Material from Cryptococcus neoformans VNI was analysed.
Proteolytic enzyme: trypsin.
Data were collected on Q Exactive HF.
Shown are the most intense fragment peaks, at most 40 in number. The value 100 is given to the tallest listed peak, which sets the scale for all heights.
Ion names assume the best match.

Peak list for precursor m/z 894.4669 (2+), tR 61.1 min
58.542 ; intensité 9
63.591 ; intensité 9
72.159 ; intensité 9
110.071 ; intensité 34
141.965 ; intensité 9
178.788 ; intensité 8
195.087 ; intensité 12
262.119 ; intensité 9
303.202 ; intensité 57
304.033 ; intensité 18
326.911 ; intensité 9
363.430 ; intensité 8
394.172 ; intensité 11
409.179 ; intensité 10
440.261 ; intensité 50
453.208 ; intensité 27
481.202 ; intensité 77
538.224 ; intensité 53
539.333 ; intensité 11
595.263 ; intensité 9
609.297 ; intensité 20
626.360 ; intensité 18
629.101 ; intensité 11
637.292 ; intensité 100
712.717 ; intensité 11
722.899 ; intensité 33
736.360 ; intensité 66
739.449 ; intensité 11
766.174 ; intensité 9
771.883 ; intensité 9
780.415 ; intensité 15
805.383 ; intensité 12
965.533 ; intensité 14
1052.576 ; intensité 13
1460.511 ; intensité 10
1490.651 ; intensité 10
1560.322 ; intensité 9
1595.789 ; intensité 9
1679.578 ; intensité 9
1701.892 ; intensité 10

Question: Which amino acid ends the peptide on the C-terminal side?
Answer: K, that is, lysine.

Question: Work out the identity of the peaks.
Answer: y3 +GVK = 303.20, y4 +H = 440.26, y5 +V = 539.33, y6 +S = 626.36, y7 +L = 739.45, y9 +PE = 965.53, y10 +S = 1052.58, y14++ = 722.90, y15++ +D = 780.42, b4 = 481.20, b5 +G = 538.22, b6 +V = 637.29, b7 +V = 736.36, b15++ = 771.88, b8-H2O = 805.38, a4 = 453.21, a6 = 609.30, internal HG = 195.09, H immonium = 110.07

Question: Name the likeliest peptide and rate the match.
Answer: DIDHGVVSPELSVHGVK
Estimated confidence: 99%

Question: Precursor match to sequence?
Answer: The expected m/z is 894.4680, making the error -1.2 ppm.